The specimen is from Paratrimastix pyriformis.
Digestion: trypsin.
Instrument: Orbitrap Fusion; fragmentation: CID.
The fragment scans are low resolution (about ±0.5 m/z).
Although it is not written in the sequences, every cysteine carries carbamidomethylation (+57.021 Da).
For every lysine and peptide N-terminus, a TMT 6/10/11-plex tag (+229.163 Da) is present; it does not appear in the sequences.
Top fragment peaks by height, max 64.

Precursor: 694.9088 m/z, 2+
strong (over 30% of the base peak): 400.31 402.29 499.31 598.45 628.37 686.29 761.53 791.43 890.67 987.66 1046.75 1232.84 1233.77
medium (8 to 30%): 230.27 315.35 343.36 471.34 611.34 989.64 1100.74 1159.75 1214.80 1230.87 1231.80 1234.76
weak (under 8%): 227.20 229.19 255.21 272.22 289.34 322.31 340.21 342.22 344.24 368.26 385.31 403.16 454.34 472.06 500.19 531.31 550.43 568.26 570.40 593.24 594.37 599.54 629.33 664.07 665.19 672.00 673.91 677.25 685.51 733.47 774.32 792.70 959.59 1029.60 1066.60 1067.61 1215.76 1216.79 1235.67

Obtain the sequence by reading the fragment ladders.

With m/z 694.9088 and charge 2+, the precursor has a neutral mass of 1387.803 Da.

In the y series, reading runs from the C-terminus and begins at water plus a proton (19.018):
y2 289.34: +270.32 = possibly N + R (order not shown)
y3 402.29: +112.95 = L/I
y4 531.31: +129.02 = E
y5 628.37: +97.06 = P
y6 791.43: +163.06 = Y
y7 890.67: +99.24 = V
y8 989.64: +98.97 = V
y9 1046.75: +57.11 = G
Step from the last y ion to MH+: 342.06 = L/I with the terminal +229.16

With a proton (1.007) as the starting point, the b ladder from the N-terminus reads:
b1 343.36: +342.35 = L/I with the terminal +229.16
b2 400.31: +56.95 = G
b3 499.31: +99.00 = V
b4 598.45: +99.14 = V
b5 761.53: +163.08 = Y
b7 987.66: +226.13 = possibly E + P, or L/I + L/I (order not shown)
b8 1100.74: +113.08 = L/I
b9 1214.80: +114.06 = N
End of the b ladder to MH+ - H2O: 156.00 = R

The spectrum matches LGVVYPEINR, whose calculated mass is 1387.803 Da. Caveat: nothing in these steps tells L from I.

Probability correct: 99%
Marked peaks:
272.22,y2-NH3
289.34,y2
315.35,a1
343.36,b1
385.31,y3-NH3
400.31,b2
402.29,y3
403.16,y3 iso1
471.34,a3
499.31,b3
500.19,b3 iso1
531.31,y4
570.40,a4
598.45,b4
599.54,b4 iso1
611.34,y5-NH3
628.37,y5
629.33,y5 iso1
686.29,parent-H2O^2
761.53,b5
791.43,y6
890.67,y7
959.59,a7
987.66,b7
989.64,y8
1029.60,y9-NH3
1046.75,y9
1100.74,b8
1214.80,b9
1215.76,b9 iso1